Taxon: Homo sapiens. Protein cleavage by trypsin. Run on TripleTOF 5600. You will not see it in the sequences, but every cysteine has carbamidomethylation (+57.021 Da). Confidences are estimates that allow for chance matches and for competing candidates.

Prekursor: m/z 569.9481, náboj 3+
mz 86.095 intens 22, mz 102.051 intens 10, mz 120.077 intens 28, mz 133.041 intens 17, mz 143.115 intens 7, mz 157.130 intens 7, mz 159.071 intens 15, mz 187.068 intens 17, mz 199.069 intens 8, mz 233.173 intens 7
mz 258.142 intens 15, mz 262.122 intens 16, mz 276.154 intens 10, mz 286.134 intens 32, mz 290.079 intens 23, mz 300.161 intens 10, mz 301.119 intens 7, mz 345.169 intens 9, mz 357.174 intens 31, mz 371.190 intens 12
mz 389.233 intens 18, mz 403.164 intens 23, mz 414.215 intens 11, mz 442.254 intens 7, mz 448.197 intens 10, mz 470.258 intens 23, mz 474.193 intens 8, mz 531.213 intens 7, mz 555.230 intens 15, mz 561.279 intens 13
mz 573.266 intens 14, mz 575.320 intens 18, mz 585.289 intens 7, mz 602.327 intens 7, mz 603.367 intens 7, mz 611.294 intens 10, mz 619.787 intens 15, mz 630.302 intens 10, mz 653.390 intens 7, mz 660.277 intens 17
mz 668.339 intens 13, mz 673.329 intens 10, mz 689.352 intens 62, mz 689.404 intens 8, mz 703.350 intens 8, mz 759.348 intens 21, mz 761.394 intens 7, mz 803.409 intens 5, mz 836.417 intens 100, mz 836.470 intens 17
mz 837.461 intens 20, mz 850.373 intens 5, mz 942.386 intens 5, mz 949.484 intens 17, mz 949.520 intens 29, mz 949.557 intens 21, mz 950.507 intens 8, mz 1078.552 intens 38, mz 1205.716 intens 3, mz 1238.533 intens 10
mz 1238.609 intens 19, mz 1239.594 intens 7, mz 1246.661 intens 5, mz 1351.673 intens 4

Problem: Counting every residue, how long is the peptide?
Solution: Length: 14 residues.

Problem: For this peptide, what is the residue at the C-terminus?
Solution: Lysine (K)

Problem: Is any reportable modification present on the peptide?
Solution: None to report.

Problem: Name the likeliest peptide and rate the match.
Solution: {"DAVALCELFNWLEK": "firm"}

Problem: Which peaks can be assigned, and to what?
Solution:
* 276.154 = y2
* 389.233 = y3
* 575.320 = y4
* 689.352 = y5
* 836.417 = y6
* 949.520 = y7
* 1078.552 = y8
* 1238.609 = y9
* 619.787 = y9++
* 1351.673 = y10
* 761.394 = y12++
* 187.068 = b2
* 357.174 = b4
* 470.258 = b5
* 630.302 = b6
* 759.348 = b7
* 611.294 = y9-NH3++
* 703.350 = y11-NH3++
* 258.142 = a3
* 290.079 = int. CE
* 403.164 = int. LCE
* 448.197 = int. FNW
* 561.279 = int. LFNW
* 86.095 = imm. L/I
* 133.041 = imm. C(cam)

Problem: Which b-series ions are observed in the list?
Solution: b2, b4, b5, b6 and b7.

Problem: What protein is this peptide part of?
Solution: Xaa-Pro aminopeptidase 1 (XPNPEP1, Q9NQW7), residues 337 to 350.

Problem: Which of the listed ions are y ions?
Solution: y2, y3, y4, y5, y6, y7, y8, y9, y10 and y12.

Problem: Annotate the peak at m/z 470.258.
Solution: The ion observed at m/z 470.258 is b5. It represents the first 5 residues (DAVAL), charge 1+.